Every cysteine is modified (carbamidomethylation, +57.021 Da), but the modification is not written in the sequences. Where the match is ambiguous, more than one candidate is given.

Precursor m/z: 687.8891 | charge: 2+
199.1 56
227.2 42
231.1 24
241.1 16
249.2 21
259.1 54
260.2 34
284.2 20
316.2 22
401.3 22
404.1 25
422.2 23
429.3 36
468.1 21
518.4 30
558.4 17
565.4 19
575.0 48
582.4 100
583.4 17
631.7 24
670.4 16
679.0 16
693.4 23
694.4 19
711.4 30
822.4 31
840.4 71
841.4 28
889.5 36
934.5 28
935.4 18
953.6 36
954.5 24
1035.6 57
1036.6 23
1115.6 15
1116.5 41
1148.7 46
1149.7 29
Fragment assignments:
934.5 → y8
1035.6 → y9
518.4 → y9²⁺
1148.7 → y10
575.0 → y10²⁺
631.7 → y11²⁺
227.2 → b2
1115.6 → b10
558.4 → b10²⁺
199.1 → a2
679.0 → precursor-H2O²⁺
935.4 → y8 M+1
1036.6 → y9 M+1
1149.7 → y10 M+1
First choice: IIITGHDLHDLK [tentative]

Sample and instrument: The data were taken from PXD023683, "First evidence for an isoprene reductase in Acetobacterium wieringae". Sample conditions: organism: enrichment culture (Acetobacterium wieringae and Comamonas sp.); material: cells; medium: H2/bicarbonate minimal medium; treatment: isoprene; time: 10 days. Digestion enzyme: trypsin. How were the spectra acquired? On Orbitrap Fusion Lumos, using HCD. Low-resolution MS/MS; allow 0.5 m/z on fragment masses.